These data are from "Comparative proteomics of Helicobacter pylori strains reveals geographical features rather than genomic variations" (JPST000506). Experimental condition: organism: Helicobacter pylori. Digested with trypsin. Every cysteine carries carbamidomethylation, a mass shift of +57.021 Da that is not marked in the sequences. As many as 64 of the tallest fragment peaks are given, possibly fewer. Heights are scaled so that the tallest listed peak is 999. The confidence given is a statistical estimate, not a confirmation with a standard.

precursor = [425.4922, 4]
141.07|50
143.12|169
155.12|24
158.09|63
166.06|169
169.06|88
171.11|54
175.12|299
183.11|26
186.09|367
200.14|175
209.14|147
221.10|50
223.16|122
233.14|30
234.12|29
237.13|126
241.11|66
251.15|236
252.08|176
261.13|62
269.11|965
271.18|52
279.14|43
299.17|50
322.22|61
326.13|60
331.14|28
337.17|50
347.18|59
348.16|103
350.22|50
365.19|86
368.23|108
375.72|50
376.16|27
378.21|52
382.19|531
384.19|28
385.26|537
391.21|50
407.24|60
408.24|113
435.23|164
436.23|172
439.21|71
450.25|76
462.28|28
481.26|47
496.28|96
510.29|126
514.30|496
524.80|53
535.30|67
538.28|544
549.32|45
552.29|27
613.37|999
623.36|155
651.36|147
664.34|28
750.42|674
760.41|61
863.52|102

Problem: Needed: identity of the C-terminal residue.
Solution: Arginine, symbol R.

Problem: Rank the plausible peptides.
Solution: MHLVGLANIHVEPLR, 99%

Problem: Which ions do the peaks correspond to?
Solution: 613.37 is y5; 269.11 is b2; 750.42 is y6; 538.28 is b5; 385.26 is y3; 382.19 is b3; 514.30 is y4; 186.09 is internal-AN; 175.12 is y1; 251.15 is internal-HL; 436.23 is internal-ANIH; 143.12 is internal-GL-CO; 651.36 is b6; 209.14 is internal-HV-CO; 510.29 is a5; 237.13 is internal-HV; 223.16 is internal-HL-CO; 368.23 is y3-NH3; 496.28 is y4-H2O; 365.19 is internal-NIH; 241.11 is a2; 158.09 is y1-NH3; 407.24 is internal-HLVG; 171.11 is internal-GL; 524.80 is y9^2; 271.18 is y2-NH3; 375.72 is y6^2; 350.22 is internal-HLV; 299.17 is internal-LAN; 481.26 is b4

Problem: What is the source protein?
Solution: Lipoprotein (C2842_08120, A0AAC8N3Q8, Helicobacter pylori), residues 106 to 120; the same sequence is also encoded elsewhere (other genes: 28).

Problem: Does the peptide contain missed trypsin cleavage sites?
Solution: None present.

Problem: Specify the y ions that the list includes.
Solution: y1, y3, y4, y5, y6 and y9.

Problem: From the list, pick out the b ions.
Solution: b2, b3, b4, b5 and b6.